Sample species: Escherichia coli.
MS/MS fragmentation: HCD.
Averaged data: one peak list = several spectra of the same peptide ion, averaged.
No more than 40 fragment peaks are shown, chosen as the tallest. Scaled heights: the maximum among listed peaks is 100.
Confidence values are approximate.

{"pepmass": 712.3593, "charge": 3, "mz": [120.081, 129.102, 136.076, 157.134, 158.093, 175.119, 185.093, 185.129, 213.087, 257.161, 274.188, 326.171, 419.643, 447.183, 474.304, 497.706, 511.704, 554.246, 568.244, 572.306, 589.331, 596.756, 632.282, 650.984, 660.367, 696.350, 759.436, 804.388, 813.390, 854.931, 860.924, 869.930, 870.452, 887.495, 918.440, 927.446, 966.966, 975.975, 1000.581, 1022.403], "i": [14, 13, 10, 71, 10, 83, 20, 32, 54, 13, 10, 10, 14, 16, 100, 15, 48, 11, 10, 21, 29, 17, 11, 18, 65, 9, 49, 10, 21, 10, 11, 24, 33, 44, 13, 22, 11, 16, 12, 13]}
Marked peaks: 175.119 -> y(1) +R, 274.188 -> y(2) +V, 474.304 -> y(4) +SL, 589.331 -> y(5) +D, 660.367 -> y(6) +A, 759.436 -> y(7) +V, 887.495 -> y(8) +Q, 1000.581 -> y(9) +I, 813.390 -> y(14)²⁺, 869.930 -> y(15)²⁺ +L, 927.446 -> y(16)²⁺ +D, 975.975 -> y(17)²⁺ +P, 650.984 -> y(17)³⁺, 185.129 -> b(2) +IA, 1022.403 -> b(9), 158.093 -> y(1)-NH3, 257.161 -> y(2)-NH3, 572.306 -> y(5)-NH3, 696.350 -> y(12)-H2O²⁺, 804.388 -> y(14)-H2O²⁺, 860.924 -> y(15)-H2O²⁺, 918.440 -> y(16)-H2O²⁺, 966.966 -> y(17)-H2O²⁺, 157.134 -> a(2), 185.093 -> int. PD-CO, 213.087 -> int. PD, 326.171 -> int. PDL
Rank 1: IAPDLSEEELIQVADSLVR + a potassium ion in place of a proton (+37.956 Da) (site open) [99%]
Source protein: Dihydroorotate dehydrogenase (quinone) (pyrD, P0A7E1) | Protein positions: 218-236 | Protein's organism: Escherichia coli